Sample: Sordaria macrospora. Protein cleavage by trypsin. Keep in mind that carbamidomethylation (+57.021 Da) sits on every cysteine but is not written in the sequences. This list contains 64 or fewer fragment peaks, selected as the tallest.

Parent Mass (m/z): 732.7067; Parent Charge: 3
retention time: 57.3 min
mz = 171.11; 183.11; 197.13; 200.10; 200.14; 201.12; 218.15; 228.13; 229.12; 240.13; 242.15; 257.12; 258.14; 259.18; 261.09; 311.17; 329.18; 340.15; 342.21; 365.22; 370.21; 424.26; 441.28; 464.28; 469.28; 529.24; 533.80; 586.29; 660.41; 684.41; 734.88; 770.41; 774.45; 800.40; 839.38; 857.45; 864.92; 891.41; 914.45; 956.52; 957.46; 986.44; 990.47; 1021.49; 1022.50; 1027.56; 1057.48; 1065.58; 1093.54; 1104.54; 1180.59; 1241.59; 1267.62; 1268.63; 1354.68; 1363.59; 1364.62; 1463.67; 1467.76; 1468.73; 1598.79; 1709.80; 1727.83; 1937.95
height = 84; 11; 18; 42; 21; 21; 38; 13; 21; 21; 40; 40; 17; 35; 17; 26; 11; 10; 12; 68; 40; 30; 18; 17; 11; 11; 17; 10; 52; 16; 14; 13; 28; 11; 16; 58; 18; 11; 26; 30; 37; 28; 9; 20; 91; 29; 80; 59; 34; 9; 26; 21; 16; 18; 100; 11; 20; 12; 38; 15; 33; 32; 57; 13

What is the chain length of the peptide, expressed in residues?
21 amino acid residues.

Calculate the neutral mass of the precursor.
2195.098 Da [(m/z − 1.00728) × 3].

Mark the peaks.
y(2) +AK 218.15 | y(3) +F 365.22 | y(3) 2+ 183.11 | y(4) +V 464.28 | y(6) +PV 660.41 | y(7) +N 774.45 | y(10) +GPH 1065.58 | y(11) +D 1180.59 | y(13) +SS 1354.68 | y(14) +L 1467.76 | y(15) +M 1598.79 | y(16) +E 1727.83 | b(2) +LG 171.11 | b(3) +A 242.15 | b(4) +Q 370.21 | b(5) +V 469.28 | y(2)-H2O 200.14 | y(2)-NH3 201.12 | y(18)-NH3 1937.95 | a(4) 342.21 | a(5) 441.28 | int PV 197.13 | int AQ 200.10 | int QV 228.13 | int GAQ 257.12 | int EM 261.09 | int NPV 311.17

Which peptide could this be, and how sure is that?
LGAQVEMLSSDGPHNPVVFAK (prob. 99%)
Looks chimeric with: DLHPM[Oxidation]TQFAIAVSALNHTSK (3+, m/z 733.04): b(2) 229.12 | y(5) 586.29 | y(7) 770.41 | b(7) 839.38 | y(8) 857.45 | y(9) 956.52 | b(8) 986.44 | y(10) 1027.56 | b(9) 1057.48